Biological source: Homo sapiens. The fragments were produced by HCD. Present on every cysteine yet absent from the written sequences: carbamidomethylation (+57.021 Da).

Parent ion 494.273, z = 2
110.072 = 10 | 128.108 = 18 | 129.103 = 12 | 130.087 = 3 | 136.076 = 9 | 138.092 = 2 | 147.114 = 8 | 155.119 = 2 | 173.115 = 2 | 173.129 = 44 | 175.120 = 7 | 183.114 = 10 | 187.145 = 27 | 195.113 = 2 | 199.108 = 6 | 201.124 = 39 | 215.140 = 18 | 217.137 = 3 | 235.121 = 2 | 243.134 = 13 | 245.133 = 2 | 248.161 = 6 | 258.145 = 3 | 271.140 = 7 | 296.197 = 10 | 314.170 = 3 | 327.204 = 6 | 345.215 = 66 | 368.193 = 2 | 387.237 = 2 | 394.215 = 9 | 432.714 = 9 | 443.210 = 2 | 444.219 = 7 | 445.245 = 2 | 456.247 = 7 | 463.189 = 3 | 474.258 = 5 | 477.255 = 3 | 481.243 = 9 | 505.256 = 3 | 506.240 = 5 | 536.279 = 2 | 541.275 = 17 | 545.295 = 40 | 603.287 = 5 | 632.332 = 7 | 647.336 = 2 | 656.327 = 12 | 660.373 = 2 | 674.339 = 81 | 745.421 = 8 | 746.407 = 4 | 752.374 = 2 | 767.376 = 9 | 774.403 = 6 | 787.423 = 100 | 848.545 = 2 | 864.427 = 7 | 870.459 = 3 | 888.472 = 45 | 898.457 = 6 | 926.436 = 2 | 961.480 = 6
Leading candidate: VTIEAQ[Deamidated]PTK - very high, 99%
Mods: deamidation on Q6
Molecular formula: C43H74N10O16
Share of listed intensity explained: 74%
Order not shown by the fragments: none
Fragment annotation:
  129.103 y1-H2O
  130.087 y1-NH3
  147.114 y1
  173.129 a2
  183.114 b2-H2O
  187.145 int TI-CO
  199.108 int PT
  201.124 b2
  215.140 int TI
  243.134 int IE
  248.161 y2
  296.197 b3-H2O
  314.170 int IEA
  327.204 y3-H2O
  345.215 y3
  394.215 y7++
  456.247 y4-H2O
  474.258 y4
  545.295 y5
  656.327 y6-H2O
  674.339 y6
  787.423 y7
  870.459 y8-H2O
  888.472 y8